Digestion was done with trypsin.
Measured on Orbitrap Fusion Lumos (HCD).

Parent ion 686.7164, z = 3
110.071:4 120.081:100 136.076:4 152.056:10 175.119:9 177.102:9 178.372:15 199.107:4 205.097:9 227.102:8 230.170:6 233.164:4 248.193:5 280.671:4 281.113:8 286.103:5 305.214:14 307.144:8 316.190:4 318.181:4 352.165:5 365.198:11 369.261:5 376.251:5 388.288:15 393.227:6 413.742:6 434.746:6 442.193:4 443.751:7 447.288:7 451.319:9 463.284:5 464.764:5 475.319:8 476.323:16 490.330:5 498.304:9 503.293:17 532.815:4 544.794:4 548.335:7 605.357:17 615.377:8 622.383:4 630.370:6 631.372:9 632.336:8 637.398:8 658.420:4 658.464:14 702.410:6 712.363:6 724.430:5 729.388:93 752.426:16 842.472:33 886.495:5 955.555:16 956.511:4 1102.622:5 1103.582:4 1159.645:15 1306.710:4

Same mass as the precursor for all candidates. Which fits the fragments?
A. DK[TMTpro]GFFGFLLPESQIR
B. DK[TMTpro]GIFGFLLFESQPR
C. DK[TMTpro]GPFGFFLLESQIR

A
Matched b and y fragment ions: 15 for A, 3 for B and 6 for C.

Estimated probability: 99%
Matched peaks: 120.081 is immonium F; 729.388 is y6; 842.472 is y7; 503.293 is y4; 605.357 is b3; 752.426 is b4; 955.555 is y8; 1159.645 is y10; 305.214 is intact tag; 365.198 is y6++; 205.097 is GF internal; 175.119 is y1; 177.102 is GF-CO internal; 637.398 is K[TMTpro]GF internal; 632.336 is y5; 227.102 is PE internal; 548.335 is b2; 712.363 is y6-NH3; 724.430 is a4; 1102.622 is y9; 490.330 is K[TMTpro]G internal; 352.165 is GFF internal; 442.193 is PESQ internal; 1306.710 is y11; 318.181 is GFL internal; 199.107 is PE-CO internal; 956.511 is b6; 1103.582 is b7